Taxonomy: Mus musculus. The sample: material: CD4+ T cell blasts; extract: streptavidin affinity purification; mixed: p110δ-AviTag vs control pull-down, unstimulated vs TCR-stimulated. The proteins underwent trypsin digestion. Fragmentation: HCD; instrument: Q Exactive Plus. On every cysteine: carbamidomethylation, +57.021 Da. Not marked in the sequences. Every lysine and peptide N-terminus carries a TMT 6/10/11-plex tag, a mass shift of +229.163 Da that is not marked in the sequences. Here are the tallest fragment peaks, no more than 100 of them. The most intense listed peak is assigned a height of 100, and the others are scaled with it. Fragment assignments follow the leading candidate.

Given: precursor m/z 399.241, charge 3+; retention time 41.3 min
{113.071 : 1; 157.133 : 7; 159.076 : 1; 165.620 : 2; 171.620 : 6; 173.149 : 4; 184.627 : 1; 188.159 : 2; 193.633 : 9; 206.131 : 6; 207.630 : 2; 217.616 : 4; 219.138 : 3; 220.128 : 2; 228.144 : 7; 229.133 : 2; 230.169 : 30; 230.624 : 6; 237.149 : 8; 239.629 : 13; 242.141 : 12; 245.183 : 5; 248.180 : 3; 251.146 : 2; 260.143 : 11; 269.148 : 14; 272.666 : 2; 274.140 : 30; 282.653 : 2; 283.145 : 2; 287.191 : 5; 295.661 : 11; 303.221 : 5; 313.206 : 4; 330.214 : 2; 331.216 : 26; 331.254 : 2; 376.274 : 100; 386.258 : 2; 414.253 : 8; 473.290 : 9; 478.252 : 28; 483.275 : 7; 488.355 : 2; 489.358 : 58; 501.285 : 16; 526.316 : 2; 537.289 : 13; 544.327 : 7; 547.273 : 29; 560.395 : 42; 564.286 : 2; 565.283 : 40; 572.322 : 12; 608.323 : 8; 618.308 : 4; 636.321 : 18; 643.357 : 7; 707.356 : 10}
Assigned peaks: 376.274: y1+ +K; 489.358: y2+ +L; 245.183: y2++; 560.395: y3+ +A; 331.216: b1+ +T; 478.252: b2+ +M[+15.9949]; 565.283: b3+ +S; 636.321: b4+ +A; 707.356: b5+ +A; 414.253: b2-CH4SO+; 501.285: b3-CH4SO+; 547.273: b3-H2O+; 572.322: b4-CH4SO+; 618.308: b4-H2O+; 643.357: b5-CH4SO+; 303.221: a1+; 537.289: a3+; 608.323: a4+; 159.076: SA internal; 230.169: cleaved tag
Ranked matches:
1. TM[+15.9949]SAALK	0.99
Mods: oxidation on M2
Calculated monoisotopic mass: 1194.7048 Da
Explained intensity: 68%
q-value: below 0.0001
Species: Mus musculus
Observed mass: 1194.701 Da